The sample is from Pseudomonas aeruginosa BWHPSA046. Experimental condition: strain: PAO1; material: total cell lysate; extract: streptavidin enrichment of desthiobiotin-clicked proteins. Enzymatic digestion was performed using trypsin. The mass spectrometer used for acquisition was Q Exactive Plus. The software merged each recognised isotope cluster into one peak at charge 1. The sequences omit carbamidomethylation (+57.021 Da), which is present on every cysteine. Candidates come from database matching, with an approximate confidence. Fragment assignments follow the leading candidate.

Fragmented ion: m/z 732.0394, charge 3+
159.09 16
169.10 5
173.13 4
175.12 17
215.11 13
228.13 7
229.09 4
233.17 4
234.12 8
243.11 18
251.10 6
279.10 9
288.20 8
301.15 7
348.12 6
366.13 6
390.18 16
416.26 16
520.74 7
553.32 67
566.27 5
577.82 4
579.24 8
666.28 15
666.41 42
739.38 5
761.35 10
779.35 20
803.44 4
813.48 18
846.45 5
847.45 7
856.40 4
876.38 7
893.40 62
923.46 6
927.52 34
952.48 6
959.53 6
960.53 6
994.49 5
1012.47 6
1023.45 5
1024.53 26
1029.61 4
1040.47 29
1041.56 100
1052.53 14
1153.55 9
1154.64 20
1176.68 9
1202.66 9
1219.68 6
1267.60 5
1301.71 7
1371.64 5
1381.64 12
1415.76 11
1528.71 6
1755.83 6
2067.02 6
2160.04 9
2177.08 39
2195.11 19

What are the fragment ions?
y1: 175.12
y2: 288.20
y3: 416.26
y4: 553.32
y5: 666.41
y6: 813.48
y7: 927.52
y8: 1041.56
y9: 1154.64
y9^2+: 577.82
y10: 1301.71
y11: 1415.76
b3: 301.15
b5: 579.24
b6: 666.28
b7: 779.35
b7^2+: 390.18
b8: 893.40
b9: 1040.47
b9^2+: 520.74
b10: 1153.55
b11: 1267.60
b12: 1381.64
b13: 1528.71
y8-17: 1024.53
b2-17: 169.10
b7-18: 761.35
b8-17: 876.38
b9-17: 1023.45
a9: 1012.47
int(IN): 228.13
int(NN): 229.09
int(DY-28): 251.10
int(DY): 279.10
int(YDS-18): 348.12
int(YDS): 366.13

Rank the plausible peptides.
KGDYDSINFINNFLHQIR
Chance of being right: 99%
Next best: none found